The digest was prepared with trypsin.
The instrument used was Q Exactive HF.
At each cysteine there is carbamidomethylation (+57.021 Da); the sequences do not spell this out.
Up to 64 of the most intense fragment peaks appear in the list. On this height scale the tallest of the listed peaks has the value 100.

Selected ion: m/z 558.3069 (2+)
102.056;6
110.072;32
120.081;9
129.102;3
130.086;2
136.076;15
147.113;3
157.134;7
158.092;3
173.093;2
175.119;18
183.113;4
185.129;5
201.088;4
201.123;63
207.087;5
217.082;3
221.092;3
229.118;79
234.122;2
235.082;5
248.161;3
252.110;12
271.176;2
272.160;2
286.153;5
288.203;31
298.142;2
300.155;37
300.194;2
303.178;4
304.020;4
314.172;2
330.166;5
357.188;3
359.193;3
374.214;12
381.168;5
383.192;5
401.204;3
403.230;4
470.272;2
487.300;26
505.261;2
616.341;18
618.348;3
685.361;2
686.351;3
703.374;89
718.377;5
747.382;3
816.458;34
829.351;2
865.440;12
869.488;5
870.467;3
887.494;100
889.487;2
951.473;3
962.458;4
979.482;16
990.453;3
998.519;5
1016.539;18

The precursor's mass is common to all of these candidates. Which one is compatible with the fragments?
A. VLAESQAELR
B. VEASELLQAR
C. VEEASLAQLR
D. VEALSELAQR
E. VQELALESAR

D, peptide VEALSELAQR.

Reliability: 99%
Interpreted peaks: 887.494 is y8, 703.374 is y6, 229.118 is b2, 201.123 is a2, 300.155 is b3, 816.458 is y7, 487.300 is y4, 175.119 is y1, 1016.539 is y9, 616.341 is y5, 374.214 is y3, 157.134 is int. AL-CO, 102.056 is imm. E, 998.519 is y9-H2O, 286.153 is y2-NH3, 185.129 is int. AL, 330.166 is int. LSE, 869.488 is y8-H2O, 201.088 is int. EA, 303.178 is y2, 217.082 is int. SE, 870.467 is y8-NH3, 401.204 is int. EALS, 357.188 is y3-NH3, 686.351 is y6-NH3, 158.092 is y1-NH3, 685.361 is y6-H2O, 470.272 is y4-NH3, 314.172 is int. EAL, 173.093 is int. EA-CO, 272.160 is a3